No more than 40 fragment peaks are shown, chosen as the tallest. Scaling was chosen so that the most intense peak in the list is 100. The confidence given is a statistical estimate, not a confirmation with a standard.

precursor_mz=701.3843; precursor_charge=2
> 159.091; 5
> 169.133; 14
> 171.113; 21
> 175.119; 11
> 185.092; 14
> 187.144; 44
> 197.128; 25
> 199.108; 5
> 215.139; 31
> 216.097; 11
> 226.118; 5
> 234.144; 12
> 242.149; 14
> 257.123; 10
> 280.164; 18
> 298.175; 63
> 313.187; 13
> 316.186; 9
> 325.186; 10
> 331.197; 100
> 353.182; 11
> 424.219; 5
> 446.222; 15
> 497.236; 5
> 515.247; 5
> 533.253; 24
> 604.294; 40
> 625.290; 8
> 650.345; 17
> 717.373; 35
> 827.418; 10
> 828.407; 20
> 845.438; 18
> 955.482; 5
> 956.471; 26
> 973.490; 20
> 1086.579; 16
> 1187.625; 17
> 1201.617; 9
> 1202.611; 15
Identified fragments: y(2) (234.144), y(3) (331.197), y(4) (446.222), y(5) (533.253), y(6) (604.294), y(7) (717.373), y(8) (845.438), y(9) (973.490), y(10) (1086.579), y(11) (1187.625), b(2) (215.139), b(3) (316.186), y(3)-H2O (313.187), y(5)-H2O (515.247), y(8)-H2O (827.418), y(8)-NH3 (828.407), y(9)-H2O (955.482), y(9)-NH3 (956.471), b(2)-H2O (197.128), b(3)-H2O (298.175), a(2) (187.144), internal PS (185.092), internal LQ (242.149), internal QQ (257.123)
Best hit: LTTLQQLASDPSK
How sure: 99%
Modified residues: none
Calculated monoisotopic mass: 1400.7511 Da
Bond coverage: 10 of 12
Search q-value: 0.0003
Order taken from the database: L1-T2, S12-K13

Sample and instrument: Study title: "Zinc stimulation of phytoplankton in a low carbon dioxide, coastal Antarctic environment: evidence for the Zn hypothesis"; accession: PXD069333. Sample conditions: organism: marine phytoplankton community (marine metagenome); material: seawater particulate biomass on GFF filter; setting: coastal Antarctic surface ocean, shipboard incubation; treatment: unamended control. The proteins had been digested by trypsin. Analysis was carried out on Orbitrap Fusion.